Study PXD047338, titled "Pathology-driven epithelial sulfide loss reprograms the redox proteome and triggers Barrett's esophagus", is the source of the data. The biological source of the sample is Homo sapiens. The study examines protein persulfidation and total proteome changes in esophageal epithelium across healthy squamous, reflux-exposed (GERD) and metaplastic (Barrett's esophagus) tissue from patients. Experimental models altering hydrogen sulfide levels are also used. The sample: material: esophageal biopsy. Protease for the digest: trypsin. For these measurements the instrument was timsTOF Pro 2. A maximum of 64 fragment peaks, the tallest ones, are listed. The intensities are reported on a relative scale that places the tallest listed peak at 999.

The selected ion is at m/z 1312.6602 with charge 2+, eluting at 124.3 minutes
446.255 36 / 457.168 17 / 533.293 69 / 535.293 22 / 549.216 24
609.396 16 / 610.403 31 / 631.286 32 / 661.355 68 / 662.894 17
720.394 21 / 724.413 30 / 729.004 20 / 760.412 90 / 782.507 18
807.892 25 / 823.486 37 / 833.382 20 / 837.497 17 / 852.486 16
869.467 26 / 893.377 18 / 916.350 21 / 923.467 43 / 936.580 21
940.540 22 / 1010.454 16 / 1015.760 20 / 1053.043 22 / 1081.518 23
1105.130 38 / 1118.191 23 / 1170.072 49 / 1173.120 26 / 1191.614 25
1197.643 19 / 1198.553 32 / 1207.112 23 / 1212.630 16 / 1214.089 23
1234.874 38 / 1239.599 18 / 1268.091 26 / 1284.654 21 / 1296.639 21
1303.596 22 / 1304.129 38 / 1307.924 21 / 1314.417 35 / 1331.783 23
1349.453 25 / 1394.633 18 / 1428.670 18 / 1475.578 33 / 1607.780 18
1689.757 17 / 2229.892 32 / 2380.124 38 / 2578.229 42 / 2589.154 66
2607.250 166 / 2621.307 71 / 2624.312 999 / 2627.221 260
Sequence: VVSPIIDVINM[Oxidation]DNFQYVGASADLK
P(correct): 0.90
Modifications: oxidation on M11
Elemental formula: C117H186N28O38S
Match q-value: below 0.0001
Protein: Polypeptide N-acetylgalactosaminyltransferase 2 (GALNT2, Q10471)
Residues: 248-271
Taxon: Homo sapiens
Stretches of unproven order: V1-S3, P4-I6, N10-M11, D12-Q15, G18-A19, A21-K24
Interpreted peaks: 446.255 [y4] | 533.293 [y5 +S] | 661.355 [y7 +GA] | 760.412 [y8 +V] | 923.467 [y9 +Y] | 1170.072 [y21^2] | 609.396 [b6] | 724.413 [b7 +D] | 823.486 [b8 +V] | 936.580 [b9 +I] | 1197.643 [b11 +NM[Oxidation]] | 1304.129 [precursor-NH3^2] | 2624.312 [precursor]